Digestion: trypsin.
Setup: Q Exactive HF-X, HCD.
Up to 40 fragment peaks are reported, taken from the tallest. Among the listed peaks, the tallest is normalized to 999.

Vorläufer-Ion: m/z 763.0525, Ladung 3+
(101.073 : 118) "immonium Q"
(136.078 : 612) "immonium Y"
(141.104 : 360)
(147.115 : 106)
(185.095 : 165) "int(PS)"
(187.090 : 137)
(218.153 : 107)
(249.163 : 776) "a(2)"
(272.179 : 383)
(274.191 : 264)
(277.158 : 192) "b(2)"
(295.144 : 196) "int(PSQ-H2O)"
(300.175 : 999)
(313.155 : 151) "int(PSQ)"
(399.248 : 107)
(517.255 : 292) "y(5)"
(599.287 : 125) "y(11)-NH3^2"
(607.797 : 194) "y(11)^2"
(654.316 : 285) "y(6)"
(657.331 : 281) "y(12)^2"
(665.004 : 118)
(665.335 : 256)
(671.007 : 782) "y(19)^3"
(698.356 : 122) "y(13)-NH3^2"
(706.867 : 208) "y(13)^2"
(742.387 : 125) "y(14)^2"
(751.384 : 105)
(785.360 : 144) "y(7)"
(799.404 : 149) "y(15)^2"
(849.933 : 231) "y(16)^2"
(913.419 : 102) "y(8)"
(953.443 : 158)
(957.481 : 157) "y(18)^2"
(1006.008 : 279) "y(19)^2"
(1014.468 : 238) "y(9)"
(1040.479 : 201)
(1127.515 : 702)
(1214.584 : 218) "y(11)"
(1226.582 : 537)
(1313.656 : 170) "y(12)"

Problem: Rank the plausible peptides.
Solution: YLPSQTNAVVSITQMHGGNNR (0.90)
Apparently also in the isolation window: LWVSSSDYQADVR [z=2] - y(2) 274.191, b(2) 300.175, b(3) 399.248, y(6) 751.384, y(8) 953.443, y(9) 1040.479, y(10) 1127.515, y(11) 1226.582